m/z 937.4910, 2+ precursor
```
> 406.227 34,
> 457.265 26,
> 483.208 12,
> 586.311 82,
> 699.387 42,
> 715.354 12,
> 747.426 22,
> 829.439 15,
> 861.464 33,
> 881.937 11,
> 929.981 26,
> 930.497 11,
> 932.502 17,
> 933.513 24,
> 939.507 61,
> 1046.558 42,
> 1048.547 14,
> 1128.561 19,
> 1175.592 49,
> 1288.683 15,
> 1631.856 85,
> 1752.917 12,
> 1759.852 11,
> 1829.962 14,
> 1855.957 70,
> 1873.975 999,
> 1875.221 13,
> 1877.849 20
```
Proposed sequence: LEK[+86.0368]ELENANDLLSATK
Assignment confidence: high, 90%
Also possible: n/a
Modifications: hydroxyisobutyrylation on K3
Formula: C80H136N20O31
Precursor error: -0.3 ppm
Cleavages seen: 9 of 15
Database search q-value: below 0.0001
From protein: Nucleoprotein TPR (Tpr, F6ZDS4)
Protein positions: 423-438
Protein's organism: Mus musculus
Neutral mass: 1872.967 Da
Fragment assignments:
406.227,y4
747.426,y7
861.464,y8
932.502,y9
1046.558,y10
1175.592,y11
1288.683,y12
1631.856,y14
457.265,b3
586.311,b4
699.387,b5
1873.975,p

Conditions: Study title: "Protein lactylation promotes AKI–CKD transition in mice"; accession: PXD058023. Origin (species): Mus musculus. Sample conditions: material: kidney. Digest: trypsin. Spectra were acquired on timsTOF Pro. The software merged each recognised isotope cluster into one peak at charge 1.